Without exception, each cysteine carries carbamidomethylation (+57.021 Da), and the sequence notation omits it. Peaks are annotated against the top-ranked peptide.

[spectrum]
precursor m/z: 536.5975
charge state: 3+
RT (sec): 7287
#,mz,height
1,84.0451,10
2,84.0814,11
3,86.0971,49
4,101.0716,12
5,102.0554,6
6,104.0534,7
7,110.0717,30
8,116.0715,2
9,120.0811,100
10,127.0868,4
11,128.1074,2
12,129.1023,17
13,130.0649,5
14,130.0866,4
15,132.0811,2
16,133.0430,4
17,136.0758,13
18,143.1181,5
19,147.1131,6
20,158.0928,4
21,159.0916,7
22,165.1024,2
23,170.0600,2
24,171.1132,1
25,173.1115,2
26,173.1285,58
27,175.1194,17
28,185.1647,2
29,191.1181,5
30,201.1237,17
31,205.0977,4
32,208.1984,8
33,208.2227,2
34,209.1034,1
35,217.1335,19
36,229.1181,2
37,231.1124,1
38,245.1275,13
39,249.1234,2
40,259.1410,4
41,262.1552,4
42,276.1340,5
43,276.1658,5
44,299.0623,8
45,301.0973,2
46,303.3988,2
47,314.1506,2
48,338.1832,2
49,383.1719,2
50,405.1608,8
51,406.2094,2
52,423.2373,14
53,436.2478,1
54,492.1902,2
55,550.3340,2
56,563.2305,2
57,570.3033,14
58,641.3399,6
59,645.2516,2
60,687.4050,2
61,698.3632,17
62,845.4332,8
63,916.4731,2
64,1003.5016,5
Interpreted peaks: 175.1194: y1 +R, 276.1658: y2 +T, 423.2373: y3 +F, 570.3033: y4 +F, 641.3399: y5 +A, 698.3632: y6 +G, 845.4332: y7 +F, 916.4731: y8 +A, 1003.5016: y9 +S, 201.1237: b2 +TV, 158.0928: y1-NH3, 259.1410: y2-NH3, 406.2094: y3-NH3, 173.1285: a2, 205.0977: internal FG, 217.1335: internal PF-CO, 231.1124: internal FT-H2O, 245.1275: internal PF, 249.1234: internal FT, 276.1340: internal AFG, 405.1608: internal PFC, 492.1902: internal PFCS, 563.2305: internal PFCSA, 120.0811: F immonium, 133.0430: C(cam) immonium
Peptide matches:
#1 TVPFCSAFGAFFTR | 99%
Elemental formula: C76H106N18O19S
Calculated monoisotopic mass: 1606.7602 Da
Precursor mass error: +6.5 ppm
Intensity explained: 57%
Cleavages seen: 10 of 13
Source protein: Transketolase (TKT, A0ABI7YVR3)
Residues the ladder does not order: T1-V2, P3-C5

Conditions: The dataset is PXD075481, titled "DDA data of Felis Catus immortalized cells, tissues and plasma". The sample comes from Felis catus. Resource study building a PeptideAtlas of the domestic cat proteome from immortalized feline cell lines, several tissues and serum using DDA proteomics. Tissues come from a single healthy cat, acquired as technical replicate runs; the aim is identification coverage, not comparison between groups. The protease here was trypsin. Run on Q Exactive HF, fragmented with HCD.